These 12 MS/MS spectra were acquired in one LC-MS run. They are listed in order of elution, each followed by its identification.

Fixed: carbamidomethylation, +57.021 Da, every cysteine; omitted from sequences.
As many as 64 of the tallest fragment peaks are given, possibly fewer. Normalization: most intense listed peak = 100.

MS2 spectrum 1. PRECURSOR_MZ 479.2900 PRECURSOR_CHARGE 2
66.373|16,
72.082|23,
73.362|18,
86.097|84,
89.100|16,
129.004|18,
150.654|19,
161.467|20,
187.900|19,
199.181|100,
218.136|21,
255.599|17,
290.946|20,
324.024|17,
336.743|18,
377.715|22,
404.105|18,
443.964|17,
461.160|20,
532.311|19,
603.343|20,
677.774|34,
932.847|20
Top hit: IIQAGSQLK, 90%
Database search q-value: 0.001
From protein: D-3-phosphoglycerate dehydrogenase (serA, P73821)
Protein positions: 85-93
Order not fixed by the main ion series: I1-Q3, G5-K9
Identified fragments: 86.097 (immonium L/I) | 199.181 (a2) | 532.311 (y5) | 603.343 (y6)

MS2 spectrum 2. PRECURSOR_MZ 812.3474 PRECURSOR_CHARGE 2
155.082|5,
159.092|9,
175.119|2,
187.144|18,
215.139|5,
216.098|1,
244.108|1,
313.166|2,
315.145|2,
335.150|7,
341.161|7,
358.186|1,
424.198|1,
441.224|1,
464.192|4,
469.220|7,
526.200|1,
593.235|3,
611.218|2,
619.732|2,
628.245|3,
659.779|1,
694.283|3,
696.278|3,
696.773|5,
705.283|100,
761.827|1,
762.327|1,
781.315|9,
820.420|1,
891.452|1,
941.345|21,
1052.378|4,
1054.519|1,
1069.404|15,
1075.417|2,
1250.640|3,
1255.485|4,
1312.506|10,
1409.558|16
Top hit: TLPGWQCSTEECR, 99%
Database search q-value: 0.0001
From protein: Adenylosuccinate synthetase (purA, P73290)
Protein positions: 373-385
Order not fixed by the main ion series: none
Identified fragments: 155.082 (internal PG) | 159.092 (immonium W) | 175.119 (y1) | 187.144 (a2) | 215.139 (b2) | 244.108 (internal GW) | 315.145 (internal WQ) | 335.150 (y2) | 341.161 (internal PGW) | 464.192 (y3) | 469.220 (internal PGWQ) | 526.200 (y8-18(2+)) | 593.235 (y4) | 619.732 (y9-17(2+)) | 628.245 (y9(2+)) | 694.283 (y5) | 696.278 (y11-18(2+)) | 696.773 (y11-17(2+)) | 705.283 (y11(2+)) | 761.827 (y12(2+)) | 762.327 (y12(2+)+i) | 781.315 (y6) | 941.345 (y7) | 1052.378 (y8-17) | 1069.404 (y8) | 1255.485 (y9) | 1312.506 (y10) | 1409.558 (y11)

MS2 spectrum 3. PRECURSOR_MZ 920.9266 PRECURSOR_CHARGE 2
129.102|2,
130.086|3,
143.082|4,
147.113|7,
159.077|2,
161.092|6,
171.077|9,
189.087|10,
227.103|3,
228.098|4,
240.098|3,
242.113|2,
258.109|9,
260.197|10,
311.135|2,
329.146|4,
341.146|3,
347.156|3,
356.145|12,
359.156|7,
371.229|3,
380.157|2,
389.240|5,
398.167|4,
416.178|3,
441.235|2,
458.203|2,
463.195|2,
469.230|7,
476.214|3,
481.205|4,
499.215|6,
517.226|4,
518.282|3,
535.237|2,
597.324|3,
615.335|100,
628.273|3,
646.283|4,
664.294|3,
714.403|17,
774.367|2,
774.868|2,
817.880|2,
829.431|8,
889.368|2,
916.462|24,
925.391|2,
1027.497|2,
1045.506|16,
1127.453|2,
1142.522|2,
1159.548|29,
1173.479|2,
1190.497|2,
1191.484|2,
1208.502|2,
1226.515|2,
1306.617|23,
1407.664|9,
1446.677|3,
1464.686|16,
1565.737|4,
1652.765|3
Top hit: STSTGTFNESDVPEEIK, 99%
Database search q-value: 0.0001
From protein: Sensory transduction histidine kinase (slr0073, Q55788)
Protein positions: 166-182
Order not fixed by the main ion series: S1-T2
Identified fragments: 129.102 (y1-18) | 130.086 (y1-17) | 147.113 (y1) | 159.077 (internal TG) | 161.092 (a2) | 171.077 (b2-18) | 189.087 (b2) | 227.103 (internal PE) | 258.109 (b3-18) | 260.197 (y2) | 347.156 (internal TSTG) | 356.145 (internal PEE) | 359.156 (b4-18) | 371.229 (y3-18) | 389.240 (y3) | 416.178 (b5-18) | 469.230 (internal PEEI) | 517.226 (b6-18) | 518.282 (y4) | 535.237 (b6) | 597.324 (y5-18) | 615.335 (y5) | 664.294 (b7-18) | 714.403 (y6) | 774.367 (y14-18(2+)) | 774.868 (y14-18(2+)+i) | 817.880 (y15-18(2+)) | 829.431 (y7) | 916.462 (y8) | 925.391 (b9) | 1027.497 (y9-18) | 1045.506 (y9) | 1127.453 (b11) | 1142.522 (y10-17) | 1159.548 (y10) | 1208.502 (b12-18) | 1226.515 (b12) | 1306.617 (y11) | 1407.664 (y12) | 1446.677 (y13-18) | 1464.686 (y13) | 1565.737 (y14) | 1652.765 (y15)

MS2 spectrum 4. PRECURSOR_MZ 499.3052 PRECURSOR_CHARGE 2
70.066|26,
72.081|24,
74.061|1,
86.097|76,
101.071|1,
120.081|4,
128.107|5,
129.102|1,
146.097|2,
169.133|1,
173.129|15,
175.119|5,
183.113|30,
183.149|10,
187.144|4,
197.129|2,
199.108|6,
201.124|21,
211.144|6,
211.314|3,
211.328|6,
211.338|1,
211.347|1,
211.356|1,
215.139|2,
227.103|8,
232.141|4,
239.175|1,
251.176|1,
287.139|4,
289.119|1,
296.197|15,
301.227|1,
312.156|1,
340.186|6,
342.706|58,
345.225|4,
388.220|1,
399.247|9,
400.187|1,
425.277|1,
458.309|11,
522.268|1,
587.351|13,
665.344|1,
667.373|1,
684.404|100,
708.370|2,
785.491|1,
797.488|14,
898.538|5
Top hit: VTLPELIGR, 99%
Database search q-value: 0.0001
From protein: Metalloprotease slr0863 (slr0863, P73754)
Protein positions: 8-16
Order not fixed by the main ion series: none
Identified fragments: 70.066 (immonium P) | 72.081 (immonium V) | 74.061 (immonium T) | 86.097 (immonium L/I) | 173.129 (a2) | 175.119 (y1) | 183.113 (b2-18) | 183.149 (internal LP-28) | 187.144 (internal TL-28) | 197.129 (internal TL-18) | 199.108 (internal PE-28) | 201.124 (b2) | 211.144 (internal LP) | 215.139 (internal TL) | 227.103 (internal PE) | 232.141 (y2) | 296.197 (b3-18) | 340.186 (internal LPE) | 342.706 (y6(2+)) | 345.225 (y3) | 399.247 (y7(2+)) | 458.309 (y4) | 587.351 (y5) | 667.373 (y6-17) | 684.404 (y6) | 797.488 (y7) | 898.538 (y8)

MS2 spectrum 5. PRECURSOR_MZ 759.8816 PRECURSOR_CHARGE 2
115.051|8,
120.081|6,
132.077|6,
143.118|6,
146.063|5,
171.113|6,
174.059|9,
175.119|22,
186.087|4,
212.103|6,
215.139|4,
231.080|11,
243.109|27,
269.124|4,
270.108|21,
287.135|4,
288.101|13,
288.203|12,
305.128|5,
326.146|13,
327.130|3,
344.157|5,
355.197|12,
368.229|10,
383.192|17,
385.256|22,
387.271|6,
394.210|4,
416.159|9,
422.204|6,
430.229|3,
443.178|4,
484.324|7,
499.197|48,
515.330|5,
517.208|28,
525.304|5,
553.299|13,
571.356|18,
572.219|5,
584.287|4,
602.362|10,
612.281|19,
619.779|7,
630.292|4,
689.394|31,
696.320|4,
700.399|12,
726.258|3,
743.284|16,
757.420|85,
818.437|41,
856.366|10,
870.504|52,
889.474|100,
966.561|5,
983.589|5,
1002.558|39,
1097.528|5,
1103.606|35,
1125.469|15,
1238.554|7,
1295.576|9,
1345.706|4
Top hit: [Acetyl]-MGGQTLAESSQVLR, 99%
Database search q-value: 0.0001
From protein: Photosystem I assembly protein Ycf4 (ycf4, P72705)
Protein positions: 1-14
Order not fixed by the main ion series: none
Identified fragments: 115.051 (internal GG) | 146.063 (a1) | 174.059 (b1) | 175.119 (y1) | 186.087 (internal GQ) | 215.139 (internal TL) | 231.080 (b2) | 243.109 (internal GGQ) | 269.124 (internal GQT-18) | 287.135 (internal GQT) | 288.101 (b3) | 288.203 (y2) | 344.157 (internal GGQT) | 387.271 (y3) | 416.159 (b4) | 499.197 (b5-18) | 515.330 (y4) | 517.208 (b5) | 602.362 (y5) | 612.281 (b6-18) | 630.292 (b6) | 689.394 (y6) | 818.437 (y7) | 889.474 (y8) | 1002.558 (y9) | 1103.606 (y10) | 1345.706 (y13)
Likely also present: VAPGDIPTDEEGNIIGESVPIR (3+), giving 171.113 (b2) | 385.256 (y3) | 484.324 (y4) | 553.299 (b6) | 571.356 (y5) | 700.399 (y6) | 757.420 (y7) | 870.504 (y8) | 983.589 (y9) | 1295.576 (b13)

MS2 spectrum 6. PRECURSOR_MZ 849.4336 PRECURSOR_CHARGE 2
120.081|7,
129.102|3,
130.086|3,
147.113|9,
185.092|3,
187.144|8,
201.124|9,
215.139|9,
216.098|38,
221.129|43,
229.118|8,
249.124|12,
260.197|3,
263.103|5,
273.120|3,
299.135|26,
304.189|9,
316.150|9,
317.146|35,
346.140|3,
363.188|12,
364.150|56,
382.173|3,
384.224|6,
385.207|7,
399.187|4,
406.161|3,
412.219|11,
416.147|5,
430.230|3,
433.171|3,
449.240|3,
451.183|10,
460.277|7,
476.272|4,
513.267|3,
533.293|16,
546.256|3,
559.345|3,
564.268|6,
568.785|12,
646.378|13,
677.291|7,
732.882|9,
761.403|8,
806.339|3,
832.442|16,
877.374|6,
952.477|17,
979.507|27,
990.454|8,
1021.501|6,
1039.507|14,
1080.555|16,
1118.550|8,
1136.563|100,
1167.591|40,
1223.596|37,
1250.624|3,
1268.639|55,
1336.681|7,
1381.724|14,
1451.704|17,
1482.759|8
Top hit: TNTLTSTFADLGLSEK, 99%
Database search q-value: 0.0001
From protein: RNA helicase CrhR (crhR, Q55804)
Protein positions: 2-17
Order not fixed by the main ion series: T1-N2, S14-E15
Identified fragments: 120.081 (immonium F) | 129.102 (y1-18) | 130.086 (y1-17) | 147.113 (y1) | 187.144 (internal TL-28) | 201.124 (internal LS) | 215.139 (internal TL) | 216.098 (b2) | 221.129 (internal TF-28) | 229.118 (internal DL) | 249.124 (internal TF) | 299.135 (b3-18) | 317.146 (b3) | 363.188 (y3) | 412.219 (b4-18) | 430.230 (b4) | 476.272 (y4) | 513.267 (b5-18) | 533.293 (y5) | 646.378 (y6) | 732.882 (y14-18(2+)) | 761.403 (y7) | 832.442 (y8) | 979.507 (y9) | 1080.555 (y10) | 1167.591 (y11) | 1250.624 (y12-18) | 1268.639 (y12) | 1381.724 (y13) | 1482.759 (y14)

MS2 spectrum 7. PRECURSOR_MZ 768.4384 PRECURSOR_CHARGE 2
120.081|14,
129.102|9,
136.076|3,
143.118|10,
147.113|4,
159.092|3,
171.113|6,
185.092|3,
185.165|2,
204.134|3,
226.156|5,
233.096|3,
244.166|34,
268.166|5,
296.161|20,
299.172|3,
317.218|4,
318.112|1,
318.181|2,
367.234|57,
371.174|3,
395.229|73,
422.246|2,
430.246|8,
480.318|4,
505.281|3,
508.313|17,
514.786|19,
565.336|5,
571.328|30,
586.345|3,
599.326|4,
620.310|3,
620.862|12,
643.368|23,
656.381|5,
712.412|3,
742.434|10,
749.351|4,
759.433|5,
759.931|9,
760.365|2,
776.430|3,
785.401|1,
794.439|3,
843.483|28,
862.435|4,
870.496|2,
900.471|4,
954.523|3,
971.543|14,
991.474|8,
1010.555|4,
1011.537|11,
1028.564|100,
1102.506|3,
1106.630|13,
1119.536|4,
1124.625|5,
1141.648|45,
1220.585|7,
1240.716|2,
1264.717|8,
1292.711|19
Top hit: [Gln->pyro-Glu]-QLAVIGQTVGRWPK, 99%
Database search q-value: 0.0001
From protein: Carboxysome formation protein (ccmA, P72864)
Protein positions: 333-346
Order not fixed by the main ion series: Q1-L2
Identified fragments: 129.102 (y1-18) | 147.113 (y1) | 159.092 (immonium W) | 226.156 (y2-18) | 244.166 (y2) | 268.166 (a3) | 296.161 (b3) | 299.172 (internal IGQ) | 367.234 (a4) | 395.229 (b4) | 422.246 (y7(2+)) | 430.246 (y3) | 480.318 (a5) | 508.313 (b5) | 514.786 (y9(2+)) | 565.336 (b6) | 571.328 (y10(2+)) | 586.345 (y4) | 620.862 (y11(2+)) | 643.368 (y5) | 656.381 (y12(2+)) | 742.434 (y6) | 759.433 (p-18(2+)) | 759.931 (p-17(2+)) | 776.430 (b8-18) | 794.439 (b8) | 843.483 (y7) | 954.523 (y8-17) | 971.543 (y8) | 1010.555 (y9-18) | 1011.537 (y9-17) | 1028.564 (y9) | 1106.630 (b11) | 1124.625 (y10-17) | 1141.648 (y10) | 1240.716 (y11) | 1264.717 (a12) | 1292.711 (b12)
Likely also present: GLFTQELEDGMLGK (2+), giving 171.113 (b2) | 204.134 (y2) | 317.218 (y3) | 318.181 (b3) | 505.281 (y5) | 620.310 (y6) | 749.351 (y7) | 862.435 (y8) | 991.474 (y9) | 1119.536 (y10) | 1220.585 (y11)

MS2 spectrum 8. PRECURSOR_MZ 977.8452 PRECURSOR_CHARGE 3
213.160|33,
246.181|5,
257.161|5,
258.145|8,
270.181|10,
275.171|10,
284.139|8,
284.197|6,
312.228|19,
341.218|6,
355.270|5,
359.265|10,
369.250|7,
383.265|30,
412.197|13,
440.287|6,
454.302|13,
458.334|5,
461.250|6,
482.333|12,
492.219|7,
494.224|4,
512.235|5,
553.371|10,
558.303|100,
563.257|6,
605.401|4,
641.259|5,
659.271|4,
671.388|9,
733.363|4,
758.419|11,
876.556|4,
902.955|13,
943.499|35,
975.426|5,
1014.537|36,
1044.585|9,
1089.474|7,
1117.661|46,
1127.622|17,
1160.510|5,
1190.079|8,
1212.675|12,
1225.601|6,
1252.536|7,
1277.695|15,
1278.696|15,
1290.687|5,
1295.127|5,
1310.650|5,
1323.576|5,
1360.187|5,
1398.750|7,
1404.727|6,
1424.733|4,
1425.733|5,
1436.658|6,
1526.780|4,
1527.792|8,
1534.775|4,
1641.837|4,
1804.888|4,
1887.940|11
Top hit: IVVAVAPEHQPAWENYLAGQSLPWQK, 99%
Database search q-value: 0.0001
From protein: Phosphoribosylformylglycinamidine synthase subunit PurL (purL, P72644)
Protein positions: 700-725
Order not fixed by the main ion series: I1-V2, P7-Q10, P11-A12, G19-Q20, Q25-K26
Identified fragments: 213.160 (b2) | 257.161 (y2-18) | 258.145 (y2-17) | 270.181 (internal VVA) | 275.171 (y2) | 284.139 (internal PW) | 312.228 (b3) | 341.218 (internal VAVA) | 355.270 (a4) | 369.250 (internal VVAV) | 383.265 (b4) | 412.197 (internal PWQ) | 461.250 (y3) | 482.333 (b5) | 492.219 (internal PEHQ) | 553.371 (b6) | 558.303 (y4) | 671.388 (y5) | 758.419 (y6) | 902.955 (b16(2+)) | 943.499 (y8) | 1014.537 (y9) | 1044.585 (b10) | 1127.622 (y10) | 1190.079 (y20(2+)) | 1212.675 (b12) | 1225.601 (y21(2+)) | 1290.687 (y11) | 1310.650 (y23(2+)) | 1360.187 (y24(2+)) | 1398.750 (b13) | 1404.727 (y12) | 1527.792 (b14) | 1641.837 (b15) | 1804.888 (b16) | 1887.940 (y16)

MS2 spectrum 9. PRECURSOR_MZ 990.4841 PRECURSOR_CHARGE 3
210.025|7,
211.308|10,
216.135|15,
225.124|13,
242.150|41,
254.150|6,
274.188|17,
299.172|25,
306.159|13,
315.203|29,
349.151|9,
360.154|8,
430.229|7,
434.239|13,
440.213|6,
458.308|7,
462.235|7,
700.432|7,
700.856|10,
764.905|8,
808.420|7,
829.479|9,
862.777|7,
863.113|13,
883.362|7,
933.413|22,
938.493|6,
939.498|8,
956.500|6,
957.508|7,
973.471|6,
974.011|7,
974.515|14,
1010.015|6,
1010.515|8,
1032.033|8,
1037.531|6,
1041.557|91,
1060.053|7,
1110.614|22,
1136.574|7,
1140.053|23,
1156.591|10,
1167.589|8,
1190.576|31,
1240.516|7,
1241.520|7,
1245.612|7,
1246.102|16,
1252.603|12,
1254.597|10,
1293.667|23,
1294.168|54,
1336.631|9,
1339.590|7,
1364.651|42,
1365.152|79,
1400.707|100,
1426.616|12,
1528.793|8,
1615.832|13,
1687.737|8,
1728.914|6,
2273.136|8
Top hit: IQGYQTGCDAFLSKPFDPDELEAIVR, 99%
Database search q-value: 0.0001
From protein: Response regulator Rre1 (rre1, P72781)
Protein positions: 95-120
Order not fixed by the main ion series: I1-Q2, G7-D9, P15-F16, P18-D19, L21-E22, A23-I24, V25-R26
Identified fragments: 216.135 (internal SK) | 225.124 (b2-17) | 242.150 (b2) | 274.188 (y2) | 299.172 (b3) | 349.151 (internal QGY) | 360.154 (internal PFD) | 434.239 (a4) | 458.308 (y4) | 462.235 (b4) | 700.432 (y6) | 700.856 (y12(2+)) | 764.905 (y13(2+)) | 808.420 (y14(2+)) | 829.479 (y7) | 938.493 (y16(2+)) | 974.011 (y17(2+)) | 974.515 (y17(2+)+i) | 1041.557 (y9) | 1140.053 (y20(2+)) | 1156.591 (y10) | 1190.576 (y21(2+)) | 1241.520 (b11) | 1245.612 (y22-18(2+)) | 1246.102 (y22-17(2+)) | 1254.597 (y22(2+)) | 1364.651 (y24(2+)) | 1365.152 (y24(2+)+i) | 1400.707 (y12) | 1528.793 (y13) | 1615.832 (y14) | 1728.914 (y15)

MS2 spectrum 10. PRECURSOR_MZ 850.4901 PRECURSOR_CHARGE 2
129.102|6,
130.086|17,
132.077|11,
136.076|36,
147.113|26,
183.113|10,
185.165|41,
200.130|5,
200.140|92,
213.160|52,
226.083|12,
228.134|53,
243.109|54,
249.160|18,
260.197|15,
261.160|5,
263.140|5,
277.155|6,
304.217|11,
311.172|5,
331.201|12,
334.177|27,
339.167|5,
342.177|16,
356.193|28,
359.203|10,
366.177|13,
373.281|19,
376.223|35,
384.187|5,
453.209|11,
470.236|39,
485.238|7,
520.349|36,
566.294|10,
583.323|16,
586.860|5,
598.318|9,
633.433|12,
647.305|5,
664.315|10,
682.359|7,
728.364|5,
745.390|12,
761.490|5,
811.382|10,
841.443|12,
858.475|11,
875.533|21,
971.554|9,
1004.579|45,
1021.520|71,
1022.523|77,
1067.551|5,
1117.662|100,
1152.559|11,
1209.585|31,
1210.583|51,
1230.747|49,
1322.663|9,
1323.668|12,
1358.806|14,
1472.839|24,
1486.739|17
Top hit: NINQILENQIFLIK, 99%
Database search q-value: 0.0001
From protein: Slr0909 protein (slr0909, Q55375)
Protein positions: 57-70
Order not fixed by the main ion series: N1-I2
Identified fragments: 129.102 (y1-18) | 130.086 (y1-17) | 147.113 (y1) | 200.140 (a2) | 228.134 (b2) | 243.109 (internal NQ) | 260.197 (y2) | 261.160 (internal IF) | 342.177 (b3) | 356.193 (internal INQ) | 373.281 (y3) | 453.209 (b4-17) | 470.236 (b4) | 485.238 (internal LENQ) | 520.349 (y4) | 566.294 (b5-17) | 583.323 (b5) | 633.433 (y5) | 761.490 (y6) | 875.533 (y7) | 1004.579 (y8) | 1067.551 (b9) | 1117.662 (y9) | 1230.747 (y10) | 1358.806 (y11) | 1472.839 (y12)
Likely also present: IVYLGMPLFSSDEVK (2+), giving 213.160 (b2) | 376.223 (b3) | 664.315 (y6) | 811.382 (y7) | 1021.520 (y9) | 1152.559 (y10) | 1209.585 (y11) | 1322.663 (y12) | 1323.668 (b12)

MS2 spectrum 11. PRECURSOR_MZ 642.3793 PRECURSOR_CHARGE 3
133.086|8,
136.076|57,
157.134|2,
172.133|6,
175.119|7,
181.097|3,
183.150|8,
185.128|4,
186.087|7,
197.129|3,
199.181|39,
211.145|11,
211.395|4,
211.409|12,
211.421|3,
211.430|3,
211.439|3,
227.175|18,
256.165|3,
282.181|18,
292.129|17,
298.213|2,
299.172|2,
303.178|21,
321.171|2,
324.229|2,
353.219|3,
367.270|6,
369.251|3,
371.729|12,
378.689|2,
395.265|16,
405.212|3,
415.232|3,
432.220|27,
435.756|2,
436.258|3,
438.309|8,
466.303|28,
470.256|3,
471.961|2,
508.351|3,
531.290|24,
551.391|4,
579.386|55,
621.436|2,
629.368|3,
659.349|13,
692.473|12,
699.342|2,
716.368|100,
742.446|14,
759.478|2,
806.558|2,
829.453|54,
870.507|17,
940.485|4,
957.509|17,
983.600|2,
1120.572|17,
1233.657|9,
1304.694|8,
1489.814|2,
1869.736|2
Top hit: LLPLALALYQLGQVEGAR, 99%
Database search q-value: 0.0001
From protein: Slr0038 protein (slr0038, Q55457)
Protein positions: 32-49
Order not fixed by the main ion series: L4-A5, G16-A17
Identified fragments: 136.076 (immonium Y) | 157.134 (internal LA-28) | 175.119 (y1) | 183.150 (internal LP-28) | 185.128 (internal LA) | 186.087 (internal GQ) | 199.181 (a2) | 211.145 (internal LP) | 227.175 (b2) | 256.165 (internal ALA) | 282.181 (internal PLA) | 292.129 (internal YQ) | 298.213 (internal LAL) | 299.172 (internal QLG) | 303.178 (y3) | 321.171 (y6-18(2+)) | 324.229 (b3) | 369.251 (internal LALA) | 395.265 (internal LPLA) | 405.212 (internal LYQ) | 415.232 (y8(2+)) | 432.220 (y4) | 466.303 (internal PLALA) | 470.256 (y9-18(2+)) | 508.351 (b5) | 531.290 (y5) | 579.386 (internal PLALAL) | 621.436 (b6) | 659.349 (y6) | 692.473 (b7) | 699.342 (y7-17) | 716.368 (y7) | 829.453 (y8) | 940.485 (y9-17) | 957.509 (y9) | 1120.572 (y10) | 1233.657 (y11) | 1304.694 (y12)

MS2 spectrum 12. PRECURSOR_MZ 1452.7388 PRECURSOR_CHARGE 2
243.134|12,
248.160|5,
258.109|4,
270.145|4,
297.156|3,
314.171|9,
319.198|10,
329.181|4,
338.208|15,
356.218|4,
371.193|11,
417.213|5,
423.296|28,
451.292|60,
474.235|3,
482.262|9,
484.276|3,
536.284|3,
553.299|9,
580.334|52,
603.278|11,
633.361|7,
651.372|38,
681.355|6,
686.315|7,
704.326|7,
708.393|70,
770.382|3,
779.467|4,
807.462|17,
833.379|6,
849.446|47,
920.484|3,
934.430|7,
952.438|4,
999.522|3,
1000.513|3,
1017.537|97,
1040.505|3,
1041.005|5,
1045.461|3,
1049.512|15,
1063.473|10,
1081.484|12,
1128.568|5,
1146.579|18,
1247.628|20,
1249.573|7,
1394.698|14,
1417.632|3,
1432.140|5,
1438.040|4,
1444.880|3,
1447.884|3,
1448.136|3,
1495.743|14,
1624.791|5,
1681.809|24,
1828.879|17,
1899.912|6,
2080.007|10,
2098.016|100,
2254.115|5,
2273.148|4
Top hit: [Gln->pyro-Glu]-QLLIEAGVPTAFGETFTEPAPAQAYATK, 99%
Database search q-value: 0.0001
From protein: Phosphoribosylamine--glycine ligase (purD, P74232)
Protein positions: 110-137
Order not fixed by the main ion series: Q1-L3, P9-T10, P21-A22, T27-K28
Identified fragments: 243.134 (internal IE) | 248.160 (y2) | 258.109 (internal EAG) | 270.145 (internal PTA) | 297.156 (internal PAQ) | 314.171 (internal IEA) | 319.198 (y3) | 338.208 (b3) | 356.218 (internal LIE) | 371.193 (internal IEAG) | 417.213 (internal PTAF) | 423.296 (a4) | 451.292 (b4) | 474.235 (internal PTAFG) | 482.262 (y4) | 536.284 (internal PAPAQA) | 553.299 (y5) | 580.334 (b5) | 603.278 (internal PTAFGE) | 633.361 (b6-18) | 651.372 (b6) | 681.355 (y6) | 708.393 (b7) | 779.467 (a8) | 807.462 (b8) | 849.446 (y8) | 920.484 (y9) | 999.522 (y10-18) | 1000.513 (y10-17) | 1017.537 (y10) | 1040.505 (y20-18(2+)) | 1041.005 (y20-17(2+)) | 1049.512 (y20(2+)) | 1128.568 (y11-18) | 1146.579 (y11) | 1247.628 (y12) | 1394.698 (y13) | 1495.743 (y14) | 1624.791 (y15) | 1681.809 (y16) | 1828.879 (y17) | 1899.912 (y18) | 2080.007 (y20-18) | 2098.016 (y20) | 2254.115 (y22)

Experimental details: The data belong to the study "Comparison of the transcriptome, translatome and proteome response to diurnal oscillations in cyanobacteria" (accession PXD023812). Sampled organism(s): Synechocystis sp. PCC 6803 substr. GT-I. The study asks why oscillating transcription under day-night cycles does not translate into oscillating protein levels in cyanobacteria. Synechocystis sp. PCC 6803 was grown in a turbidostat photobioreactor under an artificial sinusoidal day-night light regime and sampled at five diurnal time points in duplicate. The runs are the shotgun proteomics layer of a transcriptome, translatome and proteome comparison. Sample details: strain: PCC 6803 substrain GT-I; material: cells; medium: BG-11; setting: turbidostat photobioreactor, artificial day-night light regime, 7% CO2. Digestion of the proteins employed trypsin. Fragmentation: HCD; instrument: Q Exactive HF.